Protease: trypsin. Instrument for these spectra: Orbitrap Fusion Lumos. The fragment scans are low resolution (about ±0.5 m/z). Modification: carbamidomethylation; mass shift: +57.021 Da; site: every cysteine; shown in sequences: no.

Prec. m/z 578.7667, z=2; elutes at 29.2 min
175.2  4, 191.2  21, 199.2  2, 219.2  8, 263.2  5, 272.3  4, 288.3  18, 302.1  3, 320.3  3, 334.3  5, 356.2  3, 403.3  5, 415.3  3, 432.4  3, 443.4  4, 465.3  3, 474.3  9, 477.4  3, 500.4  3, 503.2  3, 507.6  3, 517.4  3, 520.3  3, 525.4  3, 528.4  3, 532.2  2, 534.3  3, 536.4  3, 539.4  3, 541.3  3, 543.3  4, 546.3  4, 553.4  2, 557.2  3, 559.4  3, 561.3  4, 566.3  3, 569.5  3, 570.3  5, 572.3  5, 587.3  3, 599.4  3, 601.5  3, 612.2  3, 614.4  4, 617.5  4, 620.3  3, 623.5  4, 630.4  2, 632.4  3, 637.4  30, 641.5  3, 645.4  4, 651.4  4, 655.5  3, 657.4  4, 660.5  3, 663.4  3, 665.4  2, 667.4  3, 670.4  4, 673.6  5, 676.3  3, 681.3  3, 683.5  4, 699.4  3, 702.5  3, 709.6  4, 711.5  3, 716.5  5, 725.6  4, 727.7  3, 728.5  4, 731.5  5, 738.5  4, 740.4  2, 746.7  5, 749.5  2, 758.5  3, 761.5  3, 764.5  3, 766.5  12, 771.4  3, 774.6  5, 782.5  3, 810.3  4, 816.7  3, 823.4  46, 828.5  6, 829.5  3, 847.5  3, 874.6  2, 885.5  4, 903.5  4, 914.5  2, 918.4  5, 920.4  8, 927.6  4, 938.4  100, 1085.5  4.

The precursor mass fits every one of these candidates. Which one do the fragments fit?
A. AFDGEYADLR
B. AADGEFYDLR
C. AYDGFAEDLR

A, sequence AFDGEYADLR.

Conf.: near certain
Peak annotations:
175.2: y1
288.3: y2
403.3: y3
474.3: y4
637.4: y5
766.5: y6
823.4: y7
938.4: y8
1085.5: y9
219.2: b2
334.3: b3
520.3: b5
620.3: y5-NH3
920.4: y8-H2O
191.2: a2